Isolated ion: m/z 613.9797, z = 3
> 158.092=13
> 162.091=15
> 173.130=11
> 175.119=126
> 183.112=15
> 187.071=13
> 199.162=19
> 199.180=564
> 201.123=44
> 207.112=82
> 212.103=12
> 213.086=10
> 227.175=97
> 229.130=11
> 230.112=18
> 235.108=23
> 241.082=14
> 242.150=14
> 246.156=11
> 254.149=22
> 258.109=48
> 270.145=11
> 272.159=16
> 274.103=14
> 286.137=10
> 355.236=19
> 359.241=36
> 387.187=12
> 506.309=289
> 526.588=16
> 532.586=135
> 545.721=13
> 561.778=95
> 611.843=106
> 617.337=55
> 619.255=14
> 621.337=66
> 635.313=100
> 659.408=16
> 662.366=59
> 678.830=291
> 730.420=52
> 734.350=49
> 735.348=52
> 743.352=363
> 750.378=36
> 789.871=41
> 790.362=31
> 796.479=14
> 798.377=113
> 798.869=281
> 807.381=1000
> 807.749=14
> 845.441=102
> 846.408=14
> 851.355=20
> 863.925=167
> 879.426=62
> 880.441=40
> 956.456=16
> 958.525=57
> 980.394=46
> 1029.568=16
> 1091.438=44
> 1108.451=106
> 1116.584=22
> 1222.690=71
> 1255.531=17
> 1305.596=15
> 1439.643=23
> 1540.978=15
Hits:
1. LLQESFSREEDFIAR 50%
2. LIQESFSREEDFIAR 50%
Leucine and isoleucine cannot be told apart here.
Identified fragments for the first candidate:
175.119: y1
246.156: y2
359.241: y3
506.309: y4
621.337: y5
750.378: y6
879.426: y7
561.778: y9 2+
635.313: y10 2+
678.830: y11 2+
743.352: y12 2+
807.381: y13 2+
863.925: y14 2+
227.175: b2
355.236: b3
158.092: y1-NH3
229.130: y2-NH3
734.350: y12-H2O 2+
798.377: y13-H2O 2+
798.869: y13-NH3 2+
199.180: a2
207.112: SF-CO internal
230.112: QE-CO internal
235.108: SF internal
242.150: LQ internal
258.109: QE internal

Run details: Sample details: organism: Bdellovibrio bacteriovorus; material: cells; extract: whole cell extract; method: Q Exactive, HCD, 120 min gradient. Digestion of the proteins employed trypsin. Ion dissociation was performed by HCD.